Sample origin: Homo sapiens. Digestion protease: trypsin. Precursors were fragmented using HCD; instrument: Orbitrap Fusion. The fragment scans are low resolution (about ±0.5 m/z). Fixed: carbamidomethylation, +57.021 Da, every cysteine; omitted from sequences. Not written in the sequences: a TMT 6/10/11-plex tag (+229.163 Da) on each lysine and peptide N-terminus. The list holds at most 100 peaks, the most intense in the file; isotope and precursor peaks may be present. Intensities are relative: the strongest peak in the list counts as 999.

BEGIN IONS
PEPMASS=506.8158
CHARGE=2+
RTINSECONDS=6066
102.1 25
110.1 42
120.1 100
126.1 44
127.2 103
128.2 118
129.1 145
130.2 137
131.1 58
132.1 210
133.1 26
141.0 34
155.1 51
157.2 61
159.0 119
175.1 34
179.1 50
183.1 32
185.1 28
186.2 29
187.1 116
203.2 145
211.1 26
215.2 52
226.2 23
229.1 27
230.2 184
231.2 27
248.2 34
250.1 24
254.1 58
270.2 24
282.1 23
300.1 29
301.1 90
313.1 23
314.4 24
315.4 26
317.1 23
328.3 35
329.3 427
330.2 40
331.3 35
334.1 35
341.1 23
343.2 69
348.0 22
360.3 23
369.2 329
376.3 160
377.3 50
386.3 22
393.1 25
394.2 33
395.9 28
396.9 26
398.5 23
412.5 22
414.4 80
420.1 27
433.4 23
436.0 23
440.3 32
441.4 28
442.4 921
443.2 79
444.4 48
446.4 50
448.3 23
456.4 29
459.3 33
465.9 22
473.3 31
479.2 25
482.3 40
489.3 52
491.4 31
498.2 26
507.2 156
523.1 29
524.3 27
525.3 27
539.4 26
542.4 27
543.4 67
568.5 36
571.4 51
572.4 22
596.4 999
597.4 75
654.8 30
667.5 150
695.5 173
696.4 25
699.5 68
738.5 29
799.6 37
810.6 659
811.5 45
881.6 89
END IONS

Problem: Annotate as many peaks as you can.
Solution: 132.1 -> y1 +L, 203.2 -> y2 +A, 571.4 -> y6, 329.3 -> b1 +V, 442.4 -> b2 +L, 539.4 -> b3 +P, 596.4 -> b4 +G, 695.5 -> b5 +V, 810.6 -> b6 +D, 881.6 -> b7 +A, 414.4 -> a2, 667.5 -> a5, 301.1 -> y3-NH3 or a1, 443.2 -> b2+i, 572.4 -> y6+i, 597.4 -> b4+i, 696.4 -> b5+i, 811.5 -> b6+i

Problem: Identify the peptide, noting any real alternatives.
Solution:
1) VLPGVDAL, almost certain